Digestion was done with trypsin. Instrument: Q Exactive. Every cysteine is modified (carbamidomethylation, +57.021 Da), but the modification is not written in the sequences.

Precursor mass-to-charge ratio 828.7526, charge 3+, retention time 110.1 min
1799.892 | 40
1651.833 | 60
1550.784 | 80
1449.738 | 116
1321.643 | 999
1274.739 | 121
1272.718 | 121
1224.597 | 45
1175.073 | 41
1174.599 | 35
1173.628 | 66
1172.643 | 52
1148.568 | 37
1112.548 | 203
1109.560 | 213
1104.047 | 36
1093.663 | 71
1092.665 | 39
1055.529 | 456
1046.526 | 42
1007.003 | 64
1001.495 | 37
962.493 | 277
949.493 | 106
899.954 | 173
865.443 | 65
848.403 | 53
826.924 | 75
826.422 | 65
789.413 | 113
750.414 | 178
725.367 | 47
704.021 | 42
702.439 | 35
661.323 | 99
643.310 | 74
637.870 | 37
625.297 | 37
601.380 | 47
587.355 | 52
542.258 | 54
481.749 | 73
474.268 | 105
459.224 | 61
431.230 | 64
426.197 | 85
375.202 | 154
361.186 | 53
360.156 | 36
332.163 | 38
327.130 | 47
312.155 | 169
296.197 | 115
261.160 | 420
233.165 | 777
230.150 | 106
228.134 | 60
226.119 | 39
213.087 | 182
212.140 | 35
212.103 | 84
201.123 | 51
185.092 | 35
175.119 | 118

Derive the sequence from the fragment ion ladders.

The precursor at m/z 828.7526 with charge 3+ has a neutral mass of 2483.236 Da.

Beginning at water plus a proton (19.018), read the y ions from the C-terminus:
y1 175.119: +156.101 = R
y ion 361.186: +186.067 = a gap that fits W, or A + D, or E + G (order open)
y ion 474.268: +113.082 = L/I
y ion 587.355: +113.087 = L/I
y ion 750.414: +163.059 = Y
y ion 865.443: +115.029 = D
y ion 962.493: +97.050 = P
y ion 1109.560: +147.067 = F
y ion 1224.597: +115.037 = D
y ion 1321.643: +97.046 = P
y ion 1449.738: +128.095 = K
y ion 1550.784: +101.046 = T
y ion 1651.833: +101.049 = T
How far from the last y ion to MH+? 832.41 = a gap, not read here

Starting from a proton (1.007), the b series reads from the N-terminus:
b2 261.160: +260.153 = a gap that fits F + L/I (order open)
b3 375.202: +114.042 = N

Across the two ladders, b 375.202 to the complement of y 1651.833: 458.22 = a gap, not read here

These singly charged ions give only part of the sequence: <260.153>N<458.22>TTKPDFPDYLL<186.067>R. I and L are not distinguished.

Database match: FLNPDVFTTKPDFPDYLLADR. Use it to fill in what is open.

FL weighs 260.152, for the gap of 260.153.
PDVF weighs 458.217, for the gap of 458.22.
AD weighs 186.064, for the gap of 186.067.
The peptide's calculated mass is 2483.237 Da.

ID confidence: 0.99
Annotation: y1 at 175.119 | y3 at 361.186 | y4 at 474.268 | y5 at 587.355 | y6 at 750.414 | y7 at 865.443 | y8 at 962.493 | y8^2+ at 481.749 | y9 at 1109.560 | y10 at 1224.597 | y11 at 1321.643 | y11^2+ at 661.323 | y12 at 1449.738 | y12^2+ at 725.367 | y13 at 1550.784 | y14 at 1651.833 | y14^2+ at 826.422 | y15^2+ at 899.954 | y16^2+ at 949.493 | y17^2+ at 1007.003 | y18^2+ at 1055.529 | y18^3+ at 704.021 | y19^2+ at 1112.548 | b2 at 261.160 | b3 at 375.202 | y18-18^2+ at 1046.526 | y19-17^2+ at 1104.047 | a2 at 233.165 | internal PD-28 at 185.092 | internal NP at 212.103 | internal TK-18 at 212.140 | internal PD at 213.087 | internal LN at 228.134 | internal TK at 230.150 | internal PDV at 312.155 | internal NPD at 327.130 | internal PDF at 360.156 | internal NPDV at 426.197 | internal PDVF at 459.224 | y14^2+ M+1 at 826.924